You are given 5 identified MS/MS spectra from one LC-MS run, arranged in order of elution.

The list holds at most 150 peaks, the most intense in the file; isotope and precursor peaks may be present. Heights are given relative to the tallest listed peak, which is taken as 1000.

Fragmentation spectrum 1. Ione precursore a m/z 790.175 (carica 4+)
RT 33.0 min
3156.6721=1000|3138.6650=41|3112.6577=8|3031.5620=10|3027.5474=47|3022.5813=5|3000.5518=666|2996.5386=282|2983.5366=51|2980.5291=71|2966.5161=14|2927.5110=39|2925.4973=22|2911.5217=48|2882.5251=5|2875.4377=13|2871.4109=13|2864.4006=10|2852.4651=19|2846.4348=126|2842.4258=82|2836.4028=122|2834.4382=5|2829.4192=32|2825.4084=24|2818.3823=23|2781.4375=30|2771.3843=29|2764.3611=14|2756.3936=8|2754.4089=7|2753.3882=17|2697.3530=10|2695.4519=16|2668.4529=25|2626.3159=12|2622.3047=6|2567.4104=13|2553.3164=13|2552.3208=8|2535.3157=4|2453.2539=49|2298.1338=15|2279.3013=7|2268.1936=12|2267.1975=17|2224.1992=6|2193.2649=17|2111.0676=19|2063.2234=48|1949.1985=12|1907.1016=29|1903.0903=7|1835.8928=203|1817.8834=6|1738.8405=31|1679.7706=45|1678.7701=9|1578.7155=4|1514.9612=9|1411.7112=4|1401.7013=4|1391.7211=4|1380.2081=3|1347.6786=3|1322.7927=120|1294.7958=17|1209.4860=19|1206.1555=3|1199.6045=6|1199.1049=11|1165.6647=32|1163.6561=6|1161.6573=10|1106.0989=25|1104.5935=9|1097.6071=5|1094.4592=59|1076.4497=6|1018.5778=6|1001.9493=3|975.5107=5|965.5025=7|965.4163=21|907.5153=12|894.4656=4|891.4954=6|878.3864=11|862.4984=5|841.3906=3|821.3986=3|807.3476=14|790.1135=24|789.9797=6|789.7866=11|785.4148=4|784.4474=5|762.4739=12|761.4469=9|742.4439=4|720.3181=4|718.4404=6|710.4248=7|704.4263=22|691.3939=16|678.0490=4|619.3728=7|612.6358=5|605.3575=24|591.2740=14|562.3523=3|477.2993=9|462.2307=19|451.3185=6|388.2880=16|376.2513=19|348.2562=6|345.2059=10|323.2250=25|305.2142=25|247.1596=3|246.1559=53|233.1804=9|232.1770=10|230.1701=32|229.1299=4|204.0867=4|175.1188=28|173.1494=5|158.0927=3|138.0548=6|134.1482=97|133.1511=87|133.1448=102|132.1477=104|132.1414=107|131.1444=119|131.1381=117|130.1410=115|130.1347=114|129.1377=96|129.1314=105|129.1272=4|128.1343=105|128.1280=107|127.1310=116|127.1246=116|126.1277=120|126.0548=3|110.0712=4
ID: [TMTpro]-ATQVGEK[TMTpro]PPK[TMTpro]DESASEESEAR (99%)
Mods: a TMTpro tag on the N-terminus, a TMTpro tag on K7 and a TMTpro tag on K10
Fragment annotation:
reporter ion	126.1277
reporter ion	127.1246
reporter ion	127.1310
reporter ion	128.1280
reporter ion	128.1343
reporter ion	129.1272
reporter ion	129.1314
reporter ion	129.1377
reporter ion	130.1347
reporter ion	130.1410
reporter ion	131.1381
reporter ion	131.1444
reporter ion	132.1414
reporter ion	132.1477
reporter ion	133.1448
reporter ion	133.1511
reporter ion	134.1482
y1-NH3	158.0927
y1	175.1188
y2-NH3	229.1299
y2	246.1559
y2 13C	247.1596
whole tag	305.2142
a1	348.2562
b1	376.2513
y4	462.2307
b2	477.2993
y5	591.2740
b3	605.3575
y14+++	612.6358
b4	704.4263
b8++	710.4248
y6	720.3181
b5	761.4469
b14+++	784.4474
y7	807.3476
y12++	821.3986
y8	878.3864
y19+++	894.4656
y9	965.4163
y10-H2O	1076.4497
y10	1094.4592
y11	1209.4860
a7	1294.7958
b7	1322.7927
y20++	1391.7211
y13	1738.8405
y14-H2O	1817.8834
y14	1835.8928
b10	1949.1985
b12	2193.2649
y18-H2O	2535.3157
b16	2567.4104
b20-NH3	2966.5161

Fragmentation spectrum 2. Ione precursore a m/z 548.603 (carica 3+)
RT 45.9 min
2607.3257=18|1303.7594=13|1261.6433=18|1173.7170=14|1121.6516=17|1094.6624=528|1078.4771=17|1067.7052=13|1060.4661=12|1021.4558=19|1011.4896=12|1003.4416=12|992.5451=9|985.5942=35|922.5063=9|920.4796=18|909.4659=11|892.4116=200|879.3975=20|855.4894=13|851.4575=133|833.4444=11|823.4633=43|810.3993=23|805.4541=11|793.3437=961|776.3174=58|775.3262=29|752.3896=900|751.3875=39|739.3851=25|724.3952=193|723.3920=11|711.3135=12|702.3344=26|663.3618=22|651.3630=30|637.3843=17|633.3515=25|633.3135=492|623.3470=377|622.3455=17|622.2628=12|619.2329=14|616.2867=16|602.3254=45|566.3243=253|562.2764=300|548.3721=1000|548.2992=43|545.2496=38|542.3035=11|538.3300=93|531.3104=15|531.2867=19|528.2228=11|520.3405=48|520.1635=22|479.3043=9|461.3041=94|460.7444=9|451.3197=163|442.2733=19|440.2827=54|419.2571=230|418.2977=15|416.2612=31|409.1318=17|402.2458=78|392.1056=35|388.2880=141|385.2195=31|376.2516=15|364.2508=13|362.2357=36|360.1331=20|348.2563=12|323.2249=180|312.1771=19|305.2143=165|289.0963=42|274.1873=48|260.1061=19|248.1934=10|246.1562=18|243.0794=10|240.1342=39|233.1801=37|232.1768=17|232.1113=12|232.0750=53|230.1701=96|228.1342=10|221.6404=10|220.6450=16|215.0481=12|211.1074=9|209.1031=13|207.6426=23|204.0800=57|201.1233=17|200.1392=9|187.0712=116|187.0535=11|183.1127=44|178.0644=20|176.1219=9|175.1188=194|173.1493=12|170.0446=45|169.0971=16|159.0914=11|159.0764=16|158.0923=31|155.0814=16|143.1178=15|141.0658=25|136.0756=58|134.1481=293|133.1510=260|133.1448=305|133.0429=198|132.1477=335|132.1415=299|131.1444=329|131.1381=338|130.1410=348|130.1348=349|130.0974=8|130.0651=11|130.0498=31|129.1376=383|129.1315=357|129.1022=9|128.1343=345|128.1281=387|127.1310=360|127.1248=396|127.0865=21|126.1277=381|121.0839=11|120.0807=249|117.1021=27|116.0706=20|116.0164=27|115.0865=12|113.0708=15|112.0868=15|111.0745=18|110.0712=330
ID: [TMTpro]-GGFGEVC[Carbamidomethyl]AC[Carbamidomethyl]QVR (99%)
Mods: a TMTpro tag on the N-terminus, carbamidomethylation on C7 and carbamidomethylation on C9
Fragment annotation:
R-NH3 immonium	112.0868
F immonium	120.0807
F immonium 13C	121.0839
reporter ion	126.1277
reporter ion	127.1248
reporter ion	127.1310
reporter ion	128.1281
reporter ion	128.1343
reporter ion	129.1315
reporter ion	129.1376
reporter ion	130.1348
reporter ion	130.1410
reporter ion	131.1381
reporter ion	131.1444
reporter ion	132.1415
reporter ion	132.1477
C(cam) immonium	133.0429
reporter ion	133.1448
reporter ion	133.1510
reporter ion	134.1481
y1-NH3	158.0923
internal GE-CO	159.0764
y1	175.1188
y1 13C	176.1219
internal GE	187.0712
internal QV-CO	200.1392
internal C[Carbamidomethyl]A-CO	204.0800
internal QV	228.1342
internal C[Carbamidomethyl]A	232.0750
internal VC[Carbamidomethyl]-CO	232.1113
internal VC[Carbamidomethyl]	260.1061
y2	274.1873
internal C[Carbamidomethyl]Q	289.0963
whole tag	305.2143
internal AC[Carbamidomethyl]Q	360.1331
b1	362.2357
y3-NH3	385.2195
internal C[Carbamidomethyl]AC[Carbamidomethyl]	392.1056
y3	402.2458
b2	419.2571
internal C[Carbamidomethyl]AC[Carbamidomethyl]Q	520.1635
a3	538.3300
y4-NH3	545.2496
y4	562.2764
b3	566.3243
y5-NH3	616.2867
b4	623.3470
y5	633.3135
a5	724.3952
b5	752.3896
y6-NH3	776.3174
y6	793.3437
a6	823.4633
b6-H2O	833.4444
b6	851.4575
y7	892.4116
y8-H2O	1003.4416
b7	1011.4896
y8	1021.4558
y9-H2O	1060.4661
y9	1078.4771

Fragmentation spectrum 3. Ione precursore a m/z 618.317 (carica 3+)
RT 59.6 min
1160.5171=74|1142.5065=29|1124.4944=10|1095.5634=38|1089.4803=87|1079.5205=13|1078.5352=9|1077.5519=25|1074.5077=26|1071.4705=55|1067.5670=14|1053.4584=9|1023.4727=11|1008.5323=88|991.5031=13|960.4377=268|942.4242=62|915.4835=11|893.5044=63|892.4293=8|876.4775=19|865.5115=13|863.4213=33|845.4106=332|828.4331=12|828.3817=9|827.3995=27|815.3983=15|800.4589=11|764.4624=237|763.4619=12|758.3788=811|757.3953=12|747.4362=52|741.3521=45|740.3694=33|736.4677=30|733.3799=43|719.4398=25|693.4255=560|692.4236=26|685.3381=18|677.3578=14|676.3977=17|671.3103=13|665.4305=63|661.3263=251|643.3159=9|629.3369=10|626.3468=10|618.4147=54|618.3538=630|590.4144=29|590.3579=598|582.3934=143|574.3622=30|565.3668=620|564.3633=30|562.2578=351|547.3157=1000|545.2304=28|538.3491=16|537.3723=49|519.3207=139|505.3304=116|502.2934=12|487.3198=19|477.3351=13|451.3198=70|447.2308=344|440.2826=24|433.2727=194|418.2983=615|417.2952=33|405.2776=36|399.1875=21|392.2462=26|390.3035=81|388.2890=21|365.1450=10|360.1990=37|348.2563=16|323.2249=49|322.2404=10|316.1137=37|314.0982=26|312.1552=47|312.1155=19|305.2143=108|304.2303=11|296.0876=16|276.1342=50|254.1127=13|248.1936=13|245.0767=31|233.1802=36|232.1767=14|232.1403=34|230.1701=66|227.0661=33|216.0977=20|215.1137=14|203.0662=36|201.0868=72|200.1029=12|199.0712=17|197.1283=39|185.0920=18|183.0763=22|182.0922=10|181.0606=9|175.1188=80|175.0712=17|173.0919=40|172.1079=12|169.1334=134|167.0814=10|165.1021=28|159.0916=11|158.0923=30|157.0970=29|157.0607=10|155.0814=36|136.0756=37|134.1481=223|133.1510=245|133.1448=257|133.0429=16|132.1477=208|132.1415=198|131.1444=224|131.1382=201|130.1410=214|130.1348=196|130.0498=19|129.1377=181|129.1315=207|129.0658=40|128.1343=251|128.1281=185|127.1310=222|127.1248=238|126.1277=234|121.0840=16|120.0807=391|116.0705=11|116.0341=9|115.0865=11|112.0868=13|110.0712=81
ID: [TMTpro]-LFQAEDSPVDSQGR (99%)
Mods: a TMTpro tag on the N-terminus
Taxon: Rattus norvegicus
Fragment annotation:
R-NH3 immonium	112.0868
F immonium	120.0807
F immonium 13C	121.0840
reporter ion	126.1277
reporter ion	127.1248
reporter ion	127.1310
reporter ion	128.1281
reporter ion	128.1343
reporter ion	129.1315
reporter ion	129.1377
reporter ion	130.1348
reporter ion	130.1410
reporter ion	131.1382
reporter ion	131.1444
reporter ion	132.1415
reporter ion	132.1477
reporter ion	133.1448
reporter ion	133.1510
reporter ion	134.1481
internal SP-CO	157.0970
y1-NH3	158.0923
internal SP-H2O	167.0814
internal PV-CO	169.1334
internal QA-CO	172.1079
internal AE-CO	173.0919
internal DS-CO	175.0712
y1	175.1188
internal AE-H2O	183.0763
internal SP	185.0920
internal PV	197.1283
internal QA	200.1029
internal AE	201.0868
internal DS	203.0662
y2-NH3	215.1137
internal SQ	216.0977
internal ED-H2O	227.0661
y2	232.1403
internal ED	245.0767
internal FQ	276.1342
whole tag	305.2143
internal PVD	312.1552
internal AED	316.1137
y3	360.1990
a1	390.3035
internal DSPV	399.1875
b1	418.2983
y4	447.2308
a2	537.3723
y5-NH3	545.2304
y5	562.2578
b2	565.3668
y6-H2O	643.3159
y6	661.3263
a3	665.4305
b3-NH3	676.3977
b3	693.4255
a4	736.4677
y7-H2O	740.3694
y7-NH3	741.3521
b4-NH3	747.4362
y7	758.3788
b4	764.4624
y8-H2O	827.3995
y8-NH3	828.3817
y8	845.4106
a5	865.5115
b5-NH3	876.4775
b5	893.5044
y9-H2O	942.4242
y9	960.4377
b6-NH3	991.5031
b6	1008.5323
a7	1067.5670
y10-H2O	1071.4705
b7-H2O	1077.5519
b7-NH3	1078.5352
y10	1089.4803
b7	1095.5634
y11-H2O	1142.5065
y11	1160.5171

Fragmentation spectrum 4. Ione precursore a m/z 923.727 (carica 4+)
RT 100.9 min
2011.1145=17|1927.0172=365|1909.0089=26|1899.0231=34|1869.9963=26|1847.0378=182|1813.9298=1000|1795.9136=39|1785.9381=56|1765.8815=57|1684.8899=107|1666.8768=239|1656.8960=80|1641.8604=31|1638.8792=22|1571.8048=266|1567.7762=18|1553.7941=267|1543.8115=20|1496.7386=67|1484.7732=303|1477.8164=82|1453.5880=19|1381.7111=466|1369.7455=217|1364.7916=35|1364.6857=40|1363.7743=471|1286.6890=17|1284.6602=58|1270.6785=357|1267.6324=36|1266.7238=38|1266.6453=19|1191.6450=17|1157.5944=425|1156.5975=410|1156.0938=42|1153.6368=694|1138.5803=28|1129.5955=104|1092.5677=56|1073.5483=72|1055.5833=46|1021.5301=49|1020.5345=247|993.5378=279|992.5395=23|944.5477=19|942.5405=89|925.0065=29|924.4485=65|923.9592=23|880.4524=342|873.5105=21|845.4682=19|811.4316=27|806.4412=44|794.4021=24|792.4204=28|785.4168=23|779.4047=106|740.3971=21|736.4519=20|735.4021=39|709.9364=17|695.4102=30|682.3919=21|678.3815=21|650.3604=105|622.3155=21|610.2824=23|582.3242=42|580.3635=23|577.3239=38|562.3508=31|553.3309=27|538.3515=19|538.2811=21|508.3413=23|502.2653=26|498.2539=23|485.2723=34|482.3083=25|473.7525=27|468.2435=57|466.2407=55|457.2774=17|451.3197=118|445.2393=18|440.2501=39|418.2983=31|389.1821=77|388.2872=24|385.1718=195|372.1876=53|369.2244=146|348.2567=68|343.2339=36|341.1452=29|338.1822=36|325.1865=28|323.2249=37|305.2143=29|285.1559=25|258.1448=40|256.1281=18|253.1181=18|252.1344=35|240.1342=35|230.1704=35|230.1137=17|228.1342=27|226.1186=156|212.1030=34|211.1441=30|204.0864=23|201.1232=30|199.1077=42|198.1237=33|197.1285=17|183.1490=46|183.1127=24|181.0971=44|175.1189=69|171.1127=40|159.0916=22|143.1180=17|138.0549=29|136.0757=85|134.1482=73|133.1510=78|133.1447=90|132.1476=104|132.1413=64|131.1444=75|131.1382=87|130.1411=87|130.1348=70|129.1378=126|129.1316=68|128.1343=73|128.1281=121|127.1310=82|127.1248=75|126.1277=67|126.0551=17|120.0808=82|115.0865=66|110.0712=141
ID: [TMTpro]-LMQDDLHIVDSLELPTADPQYLTELAQYR (99%)
Mods: a TMTpro tag on the N-terminus
Taxon: Rattus norvegicus
Fragment annotation:
H immonium	110.0712
reporter ion	126.1277
reporter ion	127.1248
reporter ion	127.1310
reporter ion	128.1281
reporter ion	128.1343
reporter ion	129.1316
reporter ion	129.1378
reporter ion	130.1348
reporter ion	130.1411
reporter ion	131.1382
reporter ion	131.1444
reporter ion	132.1413
reporter ion	132.1476
reporter ion	133.1447
reporter ion	133.1510
reporter ion	134.1482
Y immonium	136.0757
internal PT-CO	171.1127
y1	175.1189
internal PT-H2O	181.0971
internal SL-H2O	183.1127
internal LP-CO	183.1490
internal PQ-CO	198.1237
internal PT	199.1077
internal SL	201.1232
internal LP	211.1441
internal PQ	226.1186
whole tag	305.2143
y2	338.1822
internal DPQ	341.1452
internal PTAD	385.1718
internal PQY	389.1821
b1	418.2983
y3	466.2407
internal PQYL	502.2653
internal PTADPQ	610.2824
y5	650.3604
y6	779.4047
b4	792.4204
y7	880.4524
a6	992.5395
y8	993.5378
b6	1020.5345
b6 13C	1021.5301
a7	1129.5955
y9-H2O	1138.5803
b18++	1156.0938
y9	1156.5975
b7	1157.5944
y10-H2O	1266.6453
y10-NH3	1267.6324
b8	1270.6785
y10	1284.6602
y11-NH3	1364.6857
b9	1369.7455
y11	1381.7111
b10	1484.7732
y12	1496.7386
a11	1543.8115
b11-H2O	1553.7941
y13	1567.7762
b11	1571.8048
a12	1656.8960
b12-H2O	1666.8768
b12	1684.8899
y15	1765.8815
a13	1785.9381
b13-H2O	1795.9136
b13	1813.9298
a14	1899.0231
b14-H2O	1909.0089
b14	1927.0172

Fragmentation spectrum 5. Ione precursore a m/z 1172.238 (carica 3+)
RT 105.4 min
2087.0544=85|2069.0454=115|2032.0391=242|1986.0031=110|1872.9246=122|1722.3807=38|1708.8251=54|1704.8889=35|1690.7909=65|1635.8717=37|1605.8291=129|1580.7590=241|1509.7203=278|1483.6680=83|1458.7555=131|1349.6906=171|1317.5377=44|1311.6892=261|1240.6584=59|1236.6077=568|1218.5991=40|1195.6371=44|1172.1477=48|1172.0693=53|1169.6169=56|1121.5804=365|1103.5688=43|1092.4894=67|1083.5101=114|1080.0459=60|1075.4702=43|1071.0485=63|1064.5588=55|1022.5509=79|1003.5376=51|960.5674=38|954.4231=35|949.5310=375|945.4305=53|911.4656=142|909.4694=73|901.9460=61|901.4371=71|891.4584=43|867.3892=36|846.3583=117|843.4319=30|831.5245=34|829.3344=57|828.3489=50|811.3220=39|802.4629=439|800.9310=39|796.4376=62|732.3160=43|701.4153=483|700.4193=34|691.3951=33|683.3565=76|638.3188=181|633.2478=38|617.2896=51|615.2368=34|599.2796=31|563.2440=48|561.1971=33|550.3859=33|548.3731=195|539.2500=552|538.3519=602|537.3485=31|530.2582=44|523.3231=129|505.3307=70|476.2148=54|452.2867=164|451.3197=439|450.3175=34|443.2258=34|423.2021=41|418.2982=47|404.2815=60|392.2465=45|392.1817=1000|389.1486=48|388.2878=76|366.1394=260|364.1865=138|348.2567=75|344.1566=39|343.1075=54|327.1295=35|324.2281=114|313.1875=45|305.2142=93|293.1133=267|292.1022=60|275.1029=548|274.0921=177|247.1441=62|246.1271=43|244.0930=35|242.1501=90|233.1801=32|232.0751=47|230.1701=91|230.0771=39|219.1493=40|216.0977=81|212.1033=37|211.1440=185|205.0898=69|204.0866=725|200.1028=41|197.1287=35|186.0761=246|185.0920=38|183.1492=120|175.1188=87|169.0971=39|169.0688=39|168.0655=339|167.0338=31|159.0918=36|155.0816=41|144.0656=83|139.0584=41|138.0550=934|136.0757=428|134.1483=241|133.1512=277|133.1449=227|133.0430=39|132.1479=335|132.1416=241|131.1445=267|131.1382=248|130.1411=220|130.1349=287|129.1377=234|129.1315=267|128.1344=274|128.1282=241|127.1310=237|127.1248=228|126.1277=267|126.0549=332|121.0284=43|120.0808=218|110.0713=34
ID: [Acetyl]-SYVFVNDSSQTNVPLLQAC[Carbamidomethyl]IDGDFTYSK[TMTpro] (99%)
Mods: acetylation on the N-terminus, carbamidomethylation on C19 and a TMTpro tag on K28
Taxon: Rattus norvegicus
Fragment annotation:
F immonium	120.0808
reporter ion	126.1277
reporter ion	127.1248
reporter ion	127.1310
reporter ion	128.1282
reporter ion	128.1344
reporter ion	129.1315
reporter ion	129.1377
reporter ion	130.1349
reporter ion	130.1411
reporter ion	131.1382
reporter ion	131.1445
reporter ion	132.1416
reporter ion	132.1479
C(cam) immonium	133.0430
reporter ion	133.1449
reporter ion	133.1512
reporter ion	134.1483
Y immonium	136.0757
internal PL-CO	183.1492
internal VP	197.1287
internal QA	200.1028
internal PL	211.1440
internal SQ	216.0977
internal VF-CO	219.1493
internal ND	230.0771
internal AC[Carbamidomethyl]	232.0751
internal LQ	242.1501
internal VF	247.1441
b2-H2O	275.1029
b2	293.1133
whole tag	305.2142
internal LQA	313.1875
internal PLL	324.2281
internal QTN	344.1566
a3	364.1865
internal C[Carbamidomethyl]ID	389.1486
b3	392.1817
internal QTNV	443.2258
y1	451.3197
internal PLLQ	452.2867
internal FVND	476.2148
internal PLLQA	523.3231
y2	538.3519
b4	539.2500
b5	638.3188
internal PLLQAC[Carbamidomethyl]	683.3565
y3	701.4153
y4	802.4629
b7	867.3892
y5	949.5310
b8	954.4231
y6	1064.5588
y7-H2O	1103.5688
y7	1121.5804
y8-H2O	1218.5991
y8	1236.6077
y9	1349.6906
b13	1483.6680
y10	1509.7203
y11	1580.7590
y12	1708.8251
y15	2032.0391

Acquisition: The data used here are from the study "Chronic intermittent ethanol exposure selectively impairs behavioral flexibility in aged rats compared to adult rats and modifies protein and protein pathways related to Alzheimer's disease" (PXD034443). Sample source (organism): Rattus norvegicus. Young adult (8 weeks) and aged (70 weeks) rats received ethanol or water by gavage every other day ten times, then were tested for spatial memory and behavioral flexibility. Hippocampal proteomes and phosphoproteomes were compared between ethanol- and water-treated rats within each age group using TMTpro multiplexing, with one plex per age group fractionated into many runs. Sample details: material: hippocampus; time: young adult (8 weeks old at start); tmt mix: ethanol gavage and water gavage rats; fraction: 22. Proteins were subjected to digestion with trypsin. MS instrument: Q Exactive HF.